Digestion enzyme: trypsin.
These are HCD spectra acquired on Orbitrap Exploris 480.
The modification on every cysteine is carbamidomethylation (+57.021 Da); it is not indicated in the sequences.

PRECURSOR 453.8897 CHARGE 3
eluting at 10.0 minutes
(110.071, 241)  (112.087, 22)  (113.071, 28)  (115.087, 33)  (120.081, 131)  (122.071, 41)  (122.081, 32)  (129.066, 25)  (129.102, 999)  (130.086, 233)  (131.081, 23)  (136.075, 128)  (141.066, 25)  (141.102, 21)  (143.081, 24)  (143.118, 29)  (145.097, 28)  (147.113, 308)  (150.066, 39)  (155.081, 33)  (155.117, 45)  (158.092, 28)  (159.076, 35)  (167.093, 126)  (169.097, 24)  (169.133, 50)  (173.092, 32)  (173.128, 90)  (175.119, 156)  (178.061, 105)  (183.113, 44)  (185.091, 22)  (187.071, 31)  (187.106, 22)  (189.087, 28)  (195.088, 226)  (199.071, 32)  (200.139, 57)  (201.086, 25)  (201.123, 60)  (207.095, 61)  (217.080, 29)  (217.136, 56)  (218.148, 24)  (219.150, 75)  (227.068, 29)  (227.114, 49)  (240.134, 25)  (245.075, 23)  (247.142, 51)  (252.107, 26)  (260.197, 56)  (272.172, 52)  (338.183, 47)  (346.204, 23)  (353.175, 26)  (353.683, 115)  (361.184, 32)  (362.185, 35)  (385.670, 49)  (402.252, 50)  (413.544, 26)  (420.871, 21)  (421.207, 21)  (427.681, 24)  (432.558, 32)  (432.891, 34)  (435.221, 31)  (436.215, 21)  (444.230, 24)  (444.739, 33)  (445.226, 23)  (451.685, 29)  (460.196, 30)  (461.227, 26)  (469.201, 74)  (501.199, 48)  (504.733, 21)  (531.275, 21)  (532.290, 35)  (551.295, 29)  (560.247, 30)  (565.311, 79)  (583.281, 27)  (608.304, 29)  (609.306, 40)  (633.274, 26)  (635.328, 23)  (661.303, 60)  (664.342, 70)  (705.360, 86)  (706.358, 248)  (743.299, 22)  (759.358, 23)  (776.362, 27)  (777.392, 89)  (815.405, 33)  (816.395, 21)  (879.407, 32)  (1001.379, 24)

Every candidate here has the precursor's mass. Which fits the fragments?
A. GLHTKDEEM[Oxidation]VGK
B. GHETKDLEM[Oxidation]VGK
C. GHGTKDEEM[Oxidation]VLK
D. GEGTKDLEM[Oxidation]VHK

Chosen: C (GHGTKDEEM[Oxidation]VLK).

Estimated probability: 0.99
Fragment matches: 129.10 = y_1-H2O | 147.11 = y_1 | 110.07 = immonium H | 130.09 = y_1-NH3 | 195.09 = b_2 | 167.09 = a_2 | 260.20 = y_2 | 501.20 = b_9^2+ | 815.41 = y_7-CH4SO | 879.41 = y_7 | 583.28 = y_10^2+ | 252.11 = b_3 | 1001.38 = b_9 | 427.68 = b_8^2+ | 635.33 = y_5